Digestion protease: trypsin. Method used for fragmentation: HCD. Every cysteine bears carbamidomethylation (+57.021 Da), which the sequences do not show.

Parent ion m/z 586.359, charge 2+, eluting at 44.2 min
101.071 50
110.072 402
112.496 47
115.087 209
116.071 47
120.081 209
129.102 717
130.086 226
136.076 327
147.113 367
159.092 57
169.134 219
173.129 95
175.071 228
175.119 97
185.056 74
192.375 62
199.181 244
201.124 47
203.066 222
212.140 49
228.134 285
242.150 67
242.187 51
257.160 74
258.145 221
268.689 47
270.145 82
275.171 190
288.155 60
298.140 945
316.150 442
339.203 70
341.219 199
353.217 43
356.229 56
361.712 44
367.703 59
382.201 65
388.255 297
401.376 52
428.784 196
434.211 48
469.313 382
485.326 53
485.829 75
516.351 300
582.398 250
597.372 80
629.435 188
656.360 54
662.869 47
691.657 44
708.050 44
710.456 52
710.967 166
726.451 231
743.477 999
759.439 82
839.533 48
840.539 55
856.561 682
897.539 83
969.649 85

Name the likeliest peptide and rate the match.
DSLINLKIQK (prob. 99%)

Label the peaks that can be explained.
{"147.113": "y1", "275.171": "y2", "388.255": "y3", "516.351": "y4", "629.435": "y5", "743.477": "y6", "856.561": "y7", "428.784": "y7++", "969.649": "y8", "485.326": "y8++", "203.066": "b2", "316.150": "b3", "656.360": "b6", "897.539": "b8", "129.102": "y1-H2O", "130.086": "y1-NH3", "257.160": "y2-H2O", "258.145": "y2-NH3", "726.451": "y6-NH3", "839.533": "y7-NH3", "185.056": "b2-H2O", "298.140": "b3-H2O", "175.071": "a2", "288.155": "a3", "173.129": "internal-SL-CO", "201.124": "internal-SL", "228.134": "internal-IN", "242.150": "internal-IQ", "242.187": "internal-LK", "341.219": "internal-LIN", "356.229": "internal-NLK", "469.313": "internal-INLK", "101.071": "Imm-Q"}

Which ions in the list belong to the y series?
y1, y2, y3, y4, y5, y6, y7 and y8.